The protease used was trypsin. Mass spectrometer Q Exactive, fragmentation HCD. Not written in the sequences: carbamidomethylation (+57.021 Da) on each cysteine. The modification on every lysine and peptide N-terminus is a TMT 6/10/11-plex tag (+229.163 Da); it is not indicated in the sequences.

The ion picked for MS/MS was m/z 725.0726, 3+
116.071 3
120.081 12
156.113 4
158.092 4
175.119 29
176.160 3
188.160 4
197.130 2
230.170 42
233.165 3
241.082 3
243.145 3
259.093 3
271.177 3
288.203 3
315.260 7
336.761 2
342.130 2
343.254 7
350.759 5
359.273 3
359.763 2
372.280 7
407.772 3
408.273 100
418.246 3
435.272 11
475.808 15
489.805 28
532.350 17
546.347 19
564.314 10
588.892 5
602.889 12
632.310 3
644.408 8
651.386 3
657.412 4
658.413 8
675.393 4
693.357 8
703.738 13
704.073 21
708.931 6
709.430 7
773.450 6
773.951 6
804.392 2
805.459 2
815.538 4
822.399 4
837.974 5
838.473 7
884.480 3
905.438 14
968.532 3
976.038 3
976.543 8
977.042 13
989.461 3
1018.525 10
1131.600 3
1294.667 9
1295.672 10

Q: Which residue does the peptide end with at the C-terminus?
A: Arginine, R.

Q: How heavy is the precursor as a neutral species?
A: It is 2172.196 Da, since (m/z − 1.00728) × 3 gives that value.

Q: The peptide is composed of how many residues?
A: Residues: 13.

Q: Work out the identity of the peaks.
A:
- 175.119: y1 +R
- 288.203: y2 +I
- 435.272: y3 +F
- 564.314: y4 +E
- 693.357: y5 +E
- 822.399: y6 +E
- 343.254: b1 +I
- 350.759: b2++ +K
- 815.538: b3 +D
- 408.273: b3++
- 489.805: b4++ +Y
- 546.347: b5++ +L
- 602.889: b6++ +L
- 158.092: y1-NH3
- 271.177: y2-NH3
- 418.246: y3-NH3
- 804.392: y6-H2O
- 905.438: y7-CH4SO
- 1018.525: y8-CH4SO
- 1131.600: y9-CH4SO
- 1294.667: y10-CH4SO
- 315.260: a1
- 703.738: prec-CH4SO+++
- 241.082: int EE-H2O
- 259.093: int EE
- 120.081: Imm-F
- 230.170: intact tag
- 704.073: prec-CH4SO+++ iso1
- 1295.672: y10-CH4SO iso1

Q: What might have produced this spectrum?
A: IKDYLLM(ox)EEEFIR, 99%